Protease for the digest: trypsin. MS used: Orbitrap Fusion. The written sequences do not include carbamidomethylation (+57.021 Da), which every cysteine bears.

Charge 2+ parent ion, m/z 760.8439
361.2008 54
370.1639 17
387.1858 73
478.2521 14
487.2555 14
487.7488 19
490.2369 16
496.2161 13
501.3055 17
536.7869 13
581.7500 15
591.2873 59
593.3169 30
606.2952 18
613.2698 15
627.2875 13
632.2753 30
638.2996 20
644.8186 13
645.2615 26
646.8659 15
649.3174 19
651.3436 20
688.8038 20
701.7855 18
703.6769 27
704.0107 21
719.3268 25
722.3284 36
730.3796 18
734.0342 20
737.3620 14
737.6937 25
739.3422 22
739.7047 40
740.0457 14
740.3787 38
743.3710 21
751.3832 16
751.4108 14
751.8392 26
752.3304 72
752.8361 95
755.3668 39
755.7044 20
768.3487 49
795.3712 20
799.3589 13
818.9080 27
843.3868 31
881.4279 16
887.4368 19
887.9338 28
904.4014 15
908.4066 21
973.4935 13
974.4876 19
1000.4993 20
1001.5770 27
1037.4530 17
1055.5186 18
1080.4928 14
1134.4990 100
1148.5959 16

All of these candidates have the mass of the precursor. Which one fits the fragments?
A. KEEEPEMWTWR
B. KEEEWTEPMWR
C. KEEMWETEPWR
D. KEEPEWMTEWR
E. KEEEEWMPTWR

D, peptide KEEPEWMTEWR. Per candidate, the matched b and y ions number 5 for A, 4 for B, 4 for C, 10 for D and 5 for E.

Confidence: almost certain
Fragment matches: 361.2008 [y2], 370.1639 [b3-NH3], 387.1858 [b3], 490.2369 [y3], 591.2873 [y4], 632.2753 [y9++], 722.3284 [y5], 751.8392 [precursor-H2O++], 752.3304 [precursor-NH3++], 752.8361 [precursor-NH3++ iso1], 799.3589 [b6], 908.4066 [y6], 1037.4530 [y7], 1134.4990 [y8]